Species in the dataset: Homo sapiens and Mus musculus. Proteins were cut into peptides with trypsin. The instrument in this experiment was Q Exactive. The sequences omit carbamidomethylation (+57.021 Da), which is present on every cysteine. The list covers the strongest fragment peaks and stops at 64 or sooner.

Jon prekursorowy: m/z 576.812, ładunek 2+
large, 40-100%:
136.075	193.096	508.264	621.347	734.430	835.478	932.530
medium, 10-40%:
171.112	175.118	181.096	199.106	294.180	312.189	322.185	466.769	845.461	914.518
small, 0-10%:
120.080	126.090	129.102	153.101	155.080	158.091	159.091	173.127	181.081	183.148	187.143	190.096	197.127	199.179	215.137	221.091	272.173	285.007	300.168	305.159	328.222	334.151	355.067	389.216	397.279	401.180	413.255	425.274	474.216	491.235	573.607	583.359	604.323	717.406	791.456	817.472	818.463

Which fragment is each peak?
175.118 = y1 +R | 322.185 = y2 +F | 508.264 = y3 +W | 621.347 = y4 +L | 734.430 = y5 +L | 835.478 = y6 +T | 932.530 = y7 +P | 466.769 = y7^2 | 221.091 = b2 +GY | 158.091 = y1-NH3 | 305.159 = y2-NH3 | 491.235 = y3-NH3 | 604.323 = y4-NH3 | 717.406 = y5-NH3 | 817.472 = y6-H2O | 914.518 = y7-H2O | 401.180 = b4-H2O | 193.096 = a2 | 171.112 = internal PT-CO | 181.096 = internal PT-H2O | 187.143 = internal TL-CO | 197.127 = internal TL-H2O | 199.106 = internal PT | 215.137 = internal TL | 272.173 = internal LW-CO | 294.180 = internal PTL-H2O | 300.168 = internal LW | 312.189 = internal PTL | 328.222 = internal TLL | 334.151 = internal WF | 413.255 = internal LLW | 425.274 = internal PTLL | 120.080 = immonium F | 136.075 = immonium Y | 159.091 = immonium W

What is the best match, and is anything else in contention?
GYPTLLWFR
Confidence: secure
Also possible: none

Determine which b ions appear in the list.
b2.

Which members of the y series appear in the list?
y1, y2, y3, y4, y5, y6 and y7.

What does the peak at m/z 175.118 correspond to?
m/z 175.118 is due to y1, that is, the last residue (R), charge 1+.